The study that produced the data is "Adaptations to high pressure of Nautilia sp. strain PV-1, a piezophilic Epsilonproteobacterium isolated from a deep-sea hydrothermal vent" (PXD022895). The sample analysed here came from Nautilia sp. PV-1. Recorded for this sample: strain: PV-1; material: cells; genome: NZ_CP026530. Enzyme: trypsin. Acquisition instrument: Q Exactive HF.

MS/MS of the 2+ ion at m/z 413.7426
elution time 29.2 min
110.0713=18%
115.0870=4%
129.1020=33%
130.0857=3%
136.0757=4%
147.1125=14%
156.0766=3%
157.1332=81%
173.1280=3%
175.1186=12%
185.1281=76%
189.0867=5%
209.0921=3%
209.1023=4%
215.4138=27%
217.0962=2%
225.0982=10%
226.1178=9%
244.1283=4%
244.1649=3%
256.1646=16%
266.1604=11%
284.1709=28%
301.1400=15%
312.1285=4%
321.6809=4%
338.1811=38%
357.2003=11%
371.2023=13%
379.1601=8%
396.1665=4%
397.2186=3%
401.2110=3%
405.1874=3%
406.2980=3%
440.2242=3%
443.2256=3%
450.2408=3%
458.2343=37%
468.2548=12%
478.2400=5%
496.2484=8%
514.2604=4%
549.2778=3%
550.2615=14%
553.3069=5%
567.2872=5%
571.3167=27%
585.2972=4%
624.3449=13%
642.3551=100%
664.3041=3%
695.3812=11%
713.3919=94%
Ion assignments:
y1	147.1125
y2	284.1709
y3	371.2023
y4	458.2343
y5	571.3167
y6	642.3551
y6^2	321.6809
y7	713.3919
y7^2	357.2003
b2	185.1281
b3	256.1646
y1-H2O	129.1020
y1-NH3	130.0857
y2-H2O	266.1604
y4-H2O	440.2242
y5-H2O	553.3069
y6-H2O	624.3449
y7-H2O	695.3812
a2	157.1332
internal SH	225.0982
internal SSH	312.1285
imm H	110.0713
ID: IAALSSHK
Confidence in the match: 0.99
Molecular formula: C36H63N11O11 | Calculated mass: 825.4709 Da | Precursor mass error: -0.2 ppm | Intensity explained: 73% | Cleavages seen: 7 of 7 | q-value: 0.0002 | Source protein: Transketolase (tkt, B9L6S7) | Location: 421-428